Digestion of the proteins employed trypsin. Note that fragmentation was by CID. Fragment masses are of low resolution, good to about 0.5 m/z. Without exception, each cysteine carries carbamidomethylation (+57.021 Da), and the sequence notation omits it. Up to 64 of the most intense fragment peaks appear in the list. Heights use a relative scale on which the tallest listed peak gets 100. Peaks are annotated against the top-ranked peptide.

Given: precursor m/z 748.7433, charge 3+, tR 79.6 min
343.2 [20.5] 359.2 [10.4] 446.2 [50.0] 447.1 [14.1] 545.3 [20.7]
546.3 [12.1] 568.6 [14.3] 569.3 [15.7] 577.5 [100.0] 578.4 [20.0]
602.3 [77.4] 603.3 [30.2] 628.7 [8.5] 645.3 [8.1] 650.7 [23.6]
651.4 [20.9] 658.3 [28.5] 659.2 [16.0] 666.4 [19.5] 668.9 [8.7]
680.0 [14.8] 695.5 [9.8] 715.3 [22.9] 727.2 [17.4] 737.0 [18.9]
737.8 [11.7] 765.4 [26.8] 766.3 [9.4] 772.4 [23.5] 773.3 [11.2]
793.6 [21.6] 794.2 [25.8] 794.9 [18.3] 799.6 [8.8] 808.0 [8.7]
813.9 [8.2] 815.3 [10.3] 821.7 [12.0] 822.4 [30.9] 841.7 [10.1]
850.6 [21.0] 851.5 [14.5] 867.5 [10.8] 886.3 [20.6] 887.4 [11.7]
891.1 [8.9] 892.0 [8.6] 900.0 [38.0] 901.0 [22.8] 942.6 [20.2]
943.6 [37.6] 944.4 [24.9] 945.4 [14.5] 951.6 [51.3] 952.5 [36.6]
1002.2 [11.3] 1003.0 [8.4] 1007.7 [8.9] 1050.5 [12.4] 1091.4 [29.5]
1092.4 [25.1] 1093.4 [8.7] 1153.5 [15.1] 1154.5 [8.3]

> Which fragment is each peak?
ion	m/z
y3 +LAR	359.2
y4 +S	446.2
y5 +V	545.3
y6 +G	602.3
y8 +GL	772.4
y9 +N	886.3
y12²⁺ +PGL	577.5
y17²⁺	867.5
y19²⁺ +PA	951.6
y20²⁺ +T	1002.2
b4	343.2
b7 +PAF	658.3
b11	1091.4
b14²⁺ +PGL	680.0
b15²⁺ +N	737.0
b16²⁺ +G	765.4
b17²⁺ +L	822.4
b18²⁺ +G	850.6
b19²⁺ +V	900.0
b20²⁺ +S	943.6
y7 or y14²⁺	715.3
y4 isotope	447.1
y6 isotope	603.3
b7 isotope	659.2
y8 isotope	773.3
y9 isotope	887.4
b11 isotope	1092.4

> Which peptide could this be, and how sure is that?
1. AAVTPAFSAQFPGLNGLGVSLAR 99%